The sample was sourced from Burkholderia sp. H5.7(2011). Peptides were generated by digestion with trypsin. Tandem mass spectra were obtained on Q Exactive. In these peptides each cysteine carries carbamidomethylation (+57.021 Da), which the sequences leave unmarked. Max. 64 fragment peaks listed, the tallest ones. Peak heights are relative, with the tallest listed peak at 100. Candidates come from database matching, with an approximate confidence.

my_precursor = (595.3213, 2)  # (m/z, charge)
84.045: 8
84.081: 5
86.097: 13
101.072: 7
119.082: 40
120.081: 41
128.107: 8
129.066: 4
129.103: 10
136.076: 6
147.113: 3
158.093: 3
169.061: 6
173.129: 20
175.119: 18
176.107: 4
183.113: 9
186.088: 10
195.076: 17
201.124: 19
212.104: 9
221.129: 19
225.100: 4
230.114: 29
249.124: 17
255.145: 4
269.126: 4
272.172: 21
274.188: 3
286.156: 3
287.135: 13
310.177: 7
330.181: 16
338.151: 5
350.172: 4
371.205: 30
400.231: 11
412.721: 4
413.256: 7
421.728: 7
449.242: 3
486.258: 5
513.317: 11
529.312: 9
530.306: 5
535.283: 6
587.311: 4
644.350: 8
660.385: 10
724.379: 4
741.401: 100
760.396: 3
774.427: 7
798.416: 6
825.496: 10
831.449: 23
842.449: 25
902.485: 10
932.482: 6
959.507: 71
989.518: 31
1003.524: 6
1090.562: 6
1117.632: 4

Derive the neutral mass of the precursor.
The expression (m/z − 1.00728) × 2 evaluates to 1188.628 Da.

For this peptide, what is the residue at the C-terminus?
Arginine, R.

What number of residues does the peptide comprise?
The peptide is 10 residues long.

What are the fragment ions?
84.045 imm. Q-17, 101.072 imm. Q, 120.081 imm. F, 158.093 y(1)-17, 173.129 a(2), 175.119 y(1), 183.113 b(2)-18, 201.124 b(2), 212.104 int PN, 221.129 int TF-28, 249.124 int TF, 274.188 y(2), 330.181 b(3)-18, 350.172 int TFT, 371.205 y(6)^2, 412.721 y(7)-18^2, 421.728 y(7)^2, 449.242 b(4), 486.258 y(8)-18^2, 530.306 y(4), 644.350 y(5), 724.379 y(6)-17, 741.401 y(6), 842.449 y(7), 989.518 y(8), 1090.562 y(9)

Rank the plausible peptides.
1) VTFTPNQQVR (secure)

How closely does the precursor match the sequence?
Calculation gives m/z 595.3198, hence an error of +2.5 ppm.

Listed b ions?
b2 and b4.